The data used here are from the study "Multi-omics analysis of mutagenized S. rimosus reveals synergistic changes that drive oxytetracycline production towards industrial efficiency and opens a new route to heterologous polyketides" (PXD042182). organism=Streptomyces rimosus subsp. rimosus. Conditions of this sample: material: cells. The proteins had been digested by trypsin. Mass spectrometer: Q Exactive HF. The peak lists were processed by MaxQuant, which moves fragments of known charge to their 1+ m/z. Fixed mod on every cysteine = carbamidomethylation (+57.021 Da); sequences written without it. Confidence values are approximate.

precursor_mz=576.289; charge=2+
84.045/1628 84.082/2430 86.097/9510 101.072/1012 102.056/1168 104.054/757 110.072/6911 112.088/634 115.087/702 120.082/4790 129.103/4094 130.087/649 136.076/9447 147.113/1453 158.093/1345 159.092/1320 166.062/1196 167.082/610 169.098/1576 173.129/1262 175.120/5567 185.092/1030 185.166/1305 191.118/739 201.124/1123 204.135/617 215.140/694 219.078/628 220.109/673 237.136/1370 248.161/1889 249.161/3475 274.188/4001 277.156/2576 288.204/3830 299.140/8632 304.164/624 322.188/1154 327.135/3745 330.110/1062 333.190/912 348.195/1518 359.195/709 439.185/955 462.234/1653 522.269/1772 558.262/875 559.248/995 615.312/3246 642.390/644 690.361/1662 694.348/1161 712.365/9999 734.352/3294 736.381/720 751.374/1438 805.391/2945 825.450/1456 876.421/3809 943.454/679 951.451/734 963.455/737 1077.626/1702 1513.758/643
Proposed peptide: YYLPPEDVR (prob. 0.98)
Molecular formula: C54H78N12O16
Explained intensity: 48%
Bond coverage: 5 of 8
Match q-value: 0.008
Protein match: DUF427 domain-containing protein (SRIMR7_05550, A0ABY3YW81)
Order not shown by the fragments: P5-D7
Explained peaks:
84.045/1628(imm E-H2O) 84.082/2430(?) 86.097/9510(imm L/I) 101.072/1012(?) 102.056/1168(imm E) 104.054/757(?) 110.072/6911(?) 112.088/634(imm R-NH3) 115.087/702(?) 120.082/4790(?) 129.103/4094(?) 130.087/649(?) 136.076/9447(imm Y) 147.113/1453(?) 158.093/1345(y1-NH3) 159.092/1320(?) 166.062/1196(?) 167.082/610(?) 169.098/1576(?) 173.129/1262(?) 175.120/5567(y1) 185.092/1030(?) 185.166/1305(?) 191.118/739(?) 201.124/1123(?) 204.135/617(?) 215.140/694(?) 219.078/628(?) 220.109/673(?) 237.136/1370(?) 248.161/1889(?) 249.161/3475(int. YL-CO) 274.188/4001(y2) 277.156/2576(int. YL) 288.204/3830(?) 299.140/8632(a2) 304.164/624(?) 322.188/1154(?) 327.135/3745(b2) 330.110/1062(?) 333.190/912(?) 348.195/1518(?) 359.195/709(?) 439.185/955(int. PPED) 462.234/1653(?) 522.269/1772(?) 558.262/875(?) 559.248/995(?) 615.312/3246(y5) 642.390/644(?) 690.361/1662(?) 694.348/1161(y6-H2O) 712.365/9999(y6) 734.352/3294(?) 736.381/720(?) 751.374/1438(?) 805.391/2945(?) 825.450/1456(y7) 876.421/3809(?) 943.454/679(?) 951.451/734(?) 963.455/737(?) 1077.626/1702(?) 1513.758/643(?)